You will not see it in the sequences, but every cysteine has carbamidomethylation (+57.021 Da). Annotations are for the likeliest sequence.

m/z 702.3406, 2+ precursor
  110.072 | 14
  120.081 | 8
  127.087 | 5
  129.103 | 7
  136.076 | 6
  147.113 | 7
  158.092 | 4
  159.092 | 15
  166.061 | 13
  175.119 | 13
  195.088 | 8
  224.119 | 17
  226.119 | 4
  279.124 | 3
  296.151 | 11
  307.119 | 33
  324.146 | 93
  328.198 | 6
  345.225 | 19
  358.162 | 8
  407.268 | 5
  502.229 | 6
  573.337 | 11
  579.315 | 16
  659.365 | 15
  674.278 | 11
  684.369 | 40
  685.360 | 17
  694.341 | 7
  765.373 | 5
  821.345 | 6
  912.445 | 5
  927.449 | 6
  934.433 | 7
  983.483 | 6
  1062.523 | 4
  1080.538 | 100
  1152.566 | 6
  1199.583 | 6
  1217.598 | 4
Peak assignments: 147.113 is y1 +K, 407.268 is y3 +FI, 579.315 is y5 +GD, 694.341 is y6 +D, 765.373 is y7 +A, 912.445 is y8 +F, 983.483 is y9 +A, 1080.538 is y10 +P, 1217.598 is y11 +H, 324.146 is b2 +WH, 129.103 is y1-H2O, 1062.523 is y10-H2O, 1199.583 is y11-H2O, 296.151 is a2, 502.229 is internal PAFAD, 110.072 is imm. H, 120.081 is imm. F, 159.092 is imm. W
Likeliest peptide: WHPAFADGDFIK
How sure: 0.99
Backbone bonds with an ion: 9 of 11; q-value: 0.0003; Order not fixed by the main ion series: G8-D9, F10-I11

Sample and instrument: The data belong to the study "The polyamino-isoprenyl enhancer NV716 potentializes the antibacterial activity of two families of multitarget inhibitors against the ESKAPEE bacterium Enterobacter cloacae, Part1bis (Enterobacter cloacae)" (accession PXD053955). Species of origin: Enterobacter cloacae. Sample conditions: strain: ATCC 23355; material: cell lysate; extract: streptavidin enrichment of click-labelled proteins. Digestion protease: trypsin. Mass spectrometer: Q Exactive Plus. The software merged each recognised isotope cluster into one peak at charge 1.